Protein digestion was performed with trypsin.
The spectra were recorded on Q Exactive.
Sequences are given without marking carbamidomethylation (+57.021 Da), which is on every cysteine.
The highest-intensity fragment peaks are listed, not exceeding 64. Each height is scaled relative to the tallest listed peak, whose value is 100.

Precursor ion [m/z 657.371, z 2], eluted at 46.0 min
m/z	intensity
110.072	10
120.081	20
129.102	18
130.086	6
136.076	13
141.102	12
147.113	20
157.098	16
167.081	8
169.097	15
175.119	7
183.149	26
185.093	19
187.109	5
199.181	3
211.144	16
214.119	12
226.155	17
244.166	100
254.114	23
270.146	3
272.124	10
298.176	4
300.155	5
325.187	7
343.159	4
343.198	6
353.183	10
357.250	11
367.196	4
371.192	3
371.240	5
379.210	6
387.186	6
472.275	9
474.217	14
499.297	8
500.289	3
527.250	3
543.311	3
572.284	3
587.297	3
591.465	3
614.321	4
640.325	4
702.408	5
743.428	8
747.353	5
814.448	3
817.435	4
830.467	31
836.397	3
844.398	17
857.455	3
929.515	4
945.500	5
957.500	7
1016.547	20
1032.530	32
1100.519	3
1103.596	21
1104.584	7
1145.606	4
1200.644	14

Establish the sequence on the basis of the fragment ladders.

Precursor m/z 657.371, charge 2+, neutral mass 1312.727 Da.

y ions: C-terminus first, starting mass water plus a proton (19.018):
y1 147.113: +128.095 = K
y2 244.166: +97.053 = P
y3 357.250: +113.084 = L/I
y4 472.275: +115.025 = D
y5 543.311: +71.036 = A
y7 743.428: +200.117 = tentatively L/I + S, or T + V, order unknown
y8 830.467: +87.039 = S
y ion 1016.547: +186.080 = tentatively W, or A + D, or E + G, order unknown
y ion 1103.596: +87.049 = S
y ion 1200.644: +97.048 = P
Difference between MH+ and the last y ion: 113.09 = L/I

Series: b; read from: N-terminus; start: a proton (1.007):
b2 211.144: +210.137 = tentatively L/I + P, order unknown
b3 298.176: +87.032 = S
b ion 957.500: +659.324 = an open gap
Interval from the last b ion to the full peptide (MH+ less H2O): 338.22 = an open gap

The steps fix LPS[gap 186.080]S[gap 200.117]ADLPK, where a mass stands for residues that they leave open. Each L may be isoleucine.

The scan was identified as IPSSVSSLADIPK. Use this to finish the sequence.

Gap 186.080 -> SV (186.100)
Gap 200.117 -> SL (200.116)
Peptide mass: 1312.724 Da (calculated).

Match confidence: 99%
Annotated peaks: 129.102 (y1-H2O+); 130.086 (y1-NH3+); 147.113 (y1+); 157.098 (internal PS-CO); 167.081 (internal PS-H2O); 169.097 (internal SV-H2O); 183.149 (a2+); 185.093 (internal PS); 187.109 (internal SV); 211.144 (b2+); 226.155 (y2-H2O+); 244.166 (y2+); 254.114 (internal PSS-H2O); 272.124 (internal PSS); 298.176 (b3+); 300.155 (internal LAD); 357.250 (y3+); 367.196 (b4-H2O+); 371.192 (internal PSSV); 387.186 (internal SLAD); 472.275 (y4+); 543.311 (y5+); 640.325 (b7-H2O+); 743.428 (y7+); 830.467 (y8+); 957.500 (b10+); 1016.547 (y10+); 1103.596 (y11+); 1200.644 (y12+)